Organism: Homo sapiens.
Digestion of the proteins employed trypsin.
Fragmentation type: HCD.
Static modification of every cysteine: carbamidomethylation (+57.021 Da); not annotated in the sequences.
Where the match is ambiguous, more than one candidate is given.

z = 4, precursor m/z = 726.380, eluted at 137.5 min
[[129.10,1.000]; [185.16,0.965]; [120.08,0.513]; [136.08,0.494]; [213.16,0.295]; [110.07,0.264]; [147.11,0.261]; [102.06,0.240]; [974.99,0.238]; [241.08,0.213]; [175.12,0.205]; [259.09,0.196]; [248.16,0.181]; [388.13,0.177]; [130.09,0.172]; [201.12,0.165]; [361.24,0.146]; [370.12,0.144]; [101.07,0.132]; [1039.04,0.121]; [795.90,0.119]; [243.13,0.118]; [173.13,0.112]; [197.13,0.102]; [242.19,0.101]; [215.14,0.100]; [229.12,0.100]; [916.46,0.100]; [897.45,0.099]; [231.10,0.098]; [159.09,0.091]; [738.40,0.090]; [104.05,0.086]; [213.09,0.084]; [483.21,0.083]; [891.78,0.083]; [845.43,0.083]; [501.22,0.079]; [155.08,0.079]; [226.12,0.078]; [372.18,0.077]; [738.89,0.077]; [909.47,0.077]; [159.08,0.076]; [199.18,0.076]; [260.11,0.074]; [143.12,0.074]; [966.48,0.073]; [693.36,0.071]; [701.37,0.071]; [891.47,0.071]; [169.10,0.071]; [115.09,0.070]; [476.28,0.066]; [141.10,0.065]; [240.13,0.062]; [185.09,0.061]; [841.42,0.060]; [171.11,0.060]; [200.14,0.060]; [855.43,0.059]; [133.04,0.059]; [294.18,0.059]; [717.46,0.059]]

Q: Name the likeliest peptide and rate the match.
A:
* LVEEELLKMQVDEAASREDKLDLTK (confidence 99%)

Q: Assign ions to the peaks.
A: 101.07 immonium Q, 102.06 immonium E, 104.05 immonium M, 129.10 y1-H2O, 130.09 y1-NH3, 147.11 y1, 185.16 a2, 213.16 b2, 248.16 y2, 361.24 y3, 370.12 internal-EEE-H2O, 372.18 internal-EEL, 388.13 internal-EEE, 476.28 y4, 501.22 internal-EEEL, 717.46 y6, 738.40 y13²⁺, 795.90 y14²⁺, 841.42 b15-NH3²⁺, 845.43 y15²⁺, 897.45 y23³⁺, 909.47 y16²⁺, 966.48 y17-NH3²⁺, 974.99 y17²⁺, 1039.04 y18²⁺

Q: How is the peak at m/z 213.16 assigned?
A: m/z 213.16 is identified as b2, representing the first 2 residues (LV), charge 1+.

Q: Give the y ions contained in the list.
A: y1, y2, y3, y4, y6, y13, y14, y15, y16, y17, y18 and y23.